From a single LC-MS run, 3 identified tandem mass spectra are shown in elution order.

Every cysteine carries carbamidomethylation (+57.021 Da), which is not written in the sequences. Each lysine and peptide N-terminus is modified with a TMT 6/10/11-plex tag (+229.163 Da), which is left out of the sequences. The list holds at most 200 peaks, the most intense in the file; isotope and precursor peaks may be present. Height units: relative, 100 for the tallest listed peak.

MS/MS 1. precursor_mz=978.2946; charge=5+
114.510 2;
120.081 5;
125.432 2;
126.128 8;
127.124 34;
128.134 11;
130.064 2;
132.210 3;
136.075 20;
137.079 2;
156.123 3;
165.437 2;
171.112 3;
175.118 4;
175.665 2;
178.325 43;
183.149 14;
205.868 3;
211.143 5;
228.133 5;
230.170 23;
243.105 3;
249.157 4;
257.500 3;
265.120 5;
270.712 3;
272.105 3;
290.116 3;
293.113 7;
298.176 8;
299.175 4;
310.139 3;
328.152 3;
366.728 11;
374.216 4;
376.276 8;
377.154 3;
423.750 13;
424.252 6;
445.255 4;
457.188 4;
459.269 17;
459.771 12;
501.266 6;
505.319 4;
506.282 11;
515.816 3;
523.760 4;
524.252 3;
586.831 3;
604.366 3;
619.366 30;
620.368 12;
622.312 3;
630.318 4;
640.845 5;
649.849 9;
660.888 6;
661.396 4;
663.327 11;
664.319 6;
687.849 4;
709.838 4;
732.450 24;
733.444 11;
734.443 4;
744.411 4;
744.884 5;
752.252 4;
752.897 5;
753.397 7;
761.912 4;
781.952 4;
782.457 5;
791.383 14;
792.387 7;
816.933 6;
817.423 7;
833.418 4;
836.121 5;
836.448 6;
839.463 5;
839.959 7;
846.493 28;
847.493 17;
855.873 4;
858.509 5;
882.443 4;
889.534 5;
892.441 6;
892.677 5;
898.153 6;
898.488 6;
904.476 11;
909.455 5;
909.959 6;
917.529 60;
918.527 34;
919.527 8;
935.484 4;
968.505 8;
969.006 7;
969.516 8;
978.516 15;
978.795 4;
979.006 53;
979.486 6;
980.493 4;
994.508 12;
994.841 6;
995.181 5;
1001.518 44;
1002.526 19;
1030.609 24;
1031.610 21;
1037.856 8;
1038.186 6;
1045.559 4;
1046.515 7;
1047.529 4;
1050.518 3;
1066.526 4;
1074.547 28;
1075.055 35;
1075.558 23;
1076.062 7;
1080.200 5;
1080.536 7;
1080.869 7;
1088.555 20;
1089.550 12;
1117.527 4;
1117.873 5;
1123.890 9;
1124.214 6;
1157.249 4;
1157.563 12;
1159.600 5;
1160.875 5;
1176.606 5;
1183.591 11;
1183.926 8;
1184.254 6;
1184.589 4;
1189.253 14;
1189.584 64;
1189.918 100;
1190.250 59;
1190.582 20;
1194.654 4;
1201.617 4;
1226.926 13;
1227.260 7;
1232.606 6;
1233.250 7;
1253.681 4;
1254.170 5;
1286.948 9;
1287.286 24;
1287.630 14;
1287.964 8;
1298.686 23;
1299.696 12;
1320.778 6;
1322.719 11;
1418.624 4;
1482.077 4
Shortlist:
#1 FEIINAIYEPTEEECEWKPDEEDEISEELKEK - 0.90
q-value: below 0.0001
Source protein: Nucleosome assembly protein 1-like 1 (NAP1L1, P55209)
Observed mass: 4886.437 Da
Stretches of unproven order: F1-E2, Y8-E9, P10-E12, E13-K18, P19-D20, E24-I25, S26-K30
Fragment assignments: 917.529 b6+ | 1075.055 y14++ 13C | 918.527 b6+ 13C | 127.124 reporter | 619.366 b3+ | 846.493 b5+ | 1074.547 y14++ | 1030.609 b7+ | 732.450 b4+ | 1075.558 y14++ 13C2 | 230.170 cleaved tag | 1031.610 b7+ 13C | 136.075 immonium Y | 847.493 b5+ 13C | 1189.253 y23+++ | 620.368 b3+ 13C | 128.134 reporter | 506.282 b2+ | 1322.719 b9+ | 126.128 reporter | 376.276 y1+ | 968.505 y12++ | 919.527 b6+ 13C2 | 969.516 y12++ 13C2 | 969.006 y12++ 13C | 1080.536 y20+++ 13C | 839.959 y10++ 13C | 1076.062 y14++ 13C3 | 1080.869 y20+++ 13C2 | 1320.778 y7+ | 660.888 y7++ | 782.457 y9++ 13C | 889.534 a6+ | 120.081 immonium F | 839.463 y10++ | 1080.200 y20+++ | 505.319 y2+ | 833.418 int CEWK | 781.952 y9++ | 328.152 int EPT | 310.139 int EPT-H2O | 137.079 immonium Y 13C

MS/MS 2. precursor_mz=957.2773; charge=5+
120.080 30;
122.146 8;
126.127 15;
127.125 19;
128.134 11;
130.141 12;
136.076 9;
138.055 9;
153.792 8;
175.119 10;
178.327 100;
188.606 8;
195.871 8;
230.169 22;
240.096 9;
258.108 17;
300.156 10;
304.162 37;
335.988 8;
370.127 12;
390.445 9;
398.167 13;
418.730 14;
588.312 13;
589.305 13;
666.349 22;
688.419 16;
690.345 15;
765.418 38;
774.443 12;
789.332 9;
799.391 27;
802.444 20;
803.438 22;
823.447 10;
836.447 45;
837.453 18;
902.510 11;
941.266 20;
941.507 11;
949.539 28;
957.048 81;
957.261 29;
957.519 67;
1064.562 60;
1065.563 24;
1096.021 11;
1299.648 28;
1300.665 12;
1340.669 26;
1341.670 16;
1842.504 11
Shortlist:
#1 LCYVALDFENEM(+15.99)ATAASSSSLEKSYELPDGQVITIGNER - 0.90
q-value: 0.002
Observed mass: 4781.350 Da
Stretches of unproven order: L1-Y3, F8-E9, N10-V32, I33-T34, I35-N37
Fragment assignments: 1064.562 b7+ | 836.447 b5+ | 765.418 b4+ | 304.162 y2+ | 120.080 immonium F | 949.539 b6+ | 1340.669 b9+ | 1065.563 b7+ 13C | 666.349 b3+ | 230.169 cleaved tag | 802.444 y7+ | 127.125 reporter | 837.453 b5+ 13C | 1341.670 b9+ 13C | 126.127 reporter | 398.167 int PDGQ | 588.312 y5+ | 130.141 reporter | 128.134 reporter | 175.119 y1+ | 300.156 int ALD | 136.076 immonium Y

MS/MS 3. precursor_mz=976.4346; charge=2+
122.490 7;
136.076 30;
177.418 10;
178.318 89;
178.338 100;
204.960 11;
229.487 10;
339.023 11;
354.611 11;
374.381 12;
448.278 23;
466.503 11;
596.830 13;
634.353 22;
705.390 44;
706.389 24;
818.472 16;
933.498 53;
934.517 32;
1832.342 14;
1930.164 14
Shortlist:
#1 FAWAIDMADEDYEF - 0.90
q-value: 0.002
Source protein: DNA topoisomerase 1 (TOP1, P11387)
Observed mass: 1950.855 Da
Stretches of unproven order: F1-A2, M7-F14
Fragment assignments: 933.498 b6+ | 705.390 b4+ | 136.076 immonium Y | 706.389 b4+ 13C | 448.278 b2+ | 634.353 b3+ | 818.472 b5+

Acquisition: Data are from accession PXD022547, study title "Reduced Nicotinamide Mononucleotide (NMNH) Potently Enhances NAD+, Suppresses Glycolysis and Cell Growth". The biological material was derived from Homo sapiens. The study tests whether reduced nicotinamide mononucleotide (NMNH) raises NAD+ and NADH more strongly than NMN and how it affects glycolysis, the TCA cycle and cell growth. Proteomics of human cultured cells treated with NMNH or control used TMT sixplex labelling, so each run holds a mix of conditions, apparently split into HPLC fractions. Conditions of this sample: material: cultured cells. Proteolytic enzyme: trypsin. Fragmentation by HCD; spectra measured on Orbitrap Fusion Lumos.